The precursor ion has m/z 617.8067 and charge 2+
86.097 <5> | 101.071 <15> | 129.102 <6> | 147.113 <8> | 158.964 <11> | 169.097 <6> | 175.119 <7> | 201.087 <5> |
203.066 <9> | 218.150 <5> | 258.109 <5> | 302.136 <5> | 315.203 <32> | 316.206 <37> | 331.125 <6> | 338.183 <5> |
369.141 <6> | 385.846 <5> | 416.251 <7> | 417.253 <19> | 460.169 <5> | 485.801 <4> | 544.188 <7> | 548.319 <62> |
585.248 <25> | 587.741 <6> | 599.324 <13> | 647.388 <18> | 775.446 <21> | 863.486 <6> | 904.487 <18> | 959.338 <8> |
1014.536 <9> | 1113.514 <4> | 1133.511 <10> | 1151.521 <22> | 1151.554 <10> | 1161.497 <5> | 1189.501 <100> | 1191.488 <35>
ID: SDQEQVPIYR [very strong]
Mods: none
Elemental formula: C53H83N15O19
Calculated mass: 1233.5990 Da
Precursor mass error: -0.1 ppm
Intensity explained: 30%
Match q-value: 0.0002
Source protein: Glycosyltransferase (NVIE_021770, A0A060HTM1)
Residues: 124-133
Peak assignments: 86.097 imm L/I; 101.071 imm Q; 175.119 y1; 203.066 b2; 331.125 b3; 338.183 y2; 460.169 b4; 548.319 y4; 647.388 y5; 775.446 y6; 904.487 y7; 1014.536 y8-H2O

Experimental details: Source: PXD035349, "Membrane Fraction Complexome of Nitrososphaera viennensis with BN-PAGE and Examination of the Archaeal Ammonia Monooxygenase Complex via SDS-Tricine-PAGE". The sample under study is from Nitrososphaera viennensis EN76. The sample: strain: EN76; material: membrane fraction; medium: freshwater medium with ammonium chloride and pyruvate; setting: continuous bioreactor culture; extract: n-dodecyl-beta-D-maltoside solubilised membrane proteins, gel bands. Protease used: trypsin. Instrument used: Q Exactive HF. Fragment peaks have been charge-reduced to 1+ wherever their charge could be determined.